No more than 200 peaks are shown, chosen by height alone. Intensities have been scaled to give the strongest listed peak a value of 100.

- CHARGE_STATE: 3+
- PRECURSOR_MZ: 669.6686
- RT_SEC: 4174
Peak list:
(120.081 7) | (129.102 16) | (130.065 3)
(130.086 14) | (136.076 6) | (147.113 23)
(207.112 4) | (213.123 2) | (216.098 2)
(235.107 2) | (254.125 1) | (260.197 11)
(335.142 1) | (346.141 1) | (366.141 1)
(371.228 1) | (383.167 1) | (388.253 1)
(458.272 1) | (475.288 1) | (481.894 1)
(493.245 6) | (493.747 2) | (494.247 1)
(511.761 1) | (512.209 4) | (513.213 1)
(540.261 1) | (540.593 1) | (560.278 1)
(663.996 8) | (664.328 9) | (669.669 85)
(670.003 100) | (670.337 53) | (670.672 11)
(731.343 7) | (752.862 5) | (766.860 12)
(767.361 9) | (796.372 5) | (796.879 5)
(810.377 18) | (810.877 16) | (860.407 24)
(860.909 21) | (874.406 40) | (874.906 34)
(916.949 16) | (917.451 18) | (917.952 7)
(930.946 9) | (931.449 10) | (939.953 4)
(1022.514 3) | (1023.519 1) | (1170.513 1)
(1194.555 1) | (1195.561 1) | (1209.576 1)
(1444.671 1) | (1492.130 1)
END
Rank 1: N[Ammonia-loss]REELGFRPEYSASQLK (prob. 0.70)
Labelled peaks: 120.081 [immonium F], 129.102 [y1-H2O], 130.086 [y1-NH3], 136.076 [immonium Y], 147.113 [y1], 216.098 [int SQ], 254.125 [b2], 260.197 [y2], 366.141 [b3-NH3], 371.228 [y3-NH3], 383.167 [b3], 388.253 [y3], 475.288 [y4], 493.245 [b8++], 493.747 [b8++ iso1], 494.247 [b8++ iso2], 511.761 [y9++], 512.209 [b4], 513.213 [b4 iso1], 663.996 [precursor-NH3+++], 664.328 [precursor-NH3+++ iso1], 669.669 [precursor+++], 670.003 [precursor+++ iso1], 670.337 [precursor+++ iso2], 670.672 [precursor+++ iso3], 731.343 [b12++], 766.860 [b13++], 767.361 [b13++ iso1], 810.377 [b14++], 810.877 [b14++ iso1], 874.406 [b15++], 874.906 [b15++ iso1], 930.946 [b16++], 931.449 [b16++ iso1], 1022.514 [y9], 1023.519 [y9 iso1], 1194.555 [b10-NH3], 1195.561 [b10-NH3 iso1]

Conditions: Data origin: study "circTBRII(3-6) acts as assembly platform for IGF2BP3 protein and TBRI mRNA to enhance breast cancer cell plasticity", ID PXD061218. The sample comes from Homo sapiens. Protease: trypsin. Peptides were fragmented with HCD and the spectra were recorded on Orbitrap Exploris 480.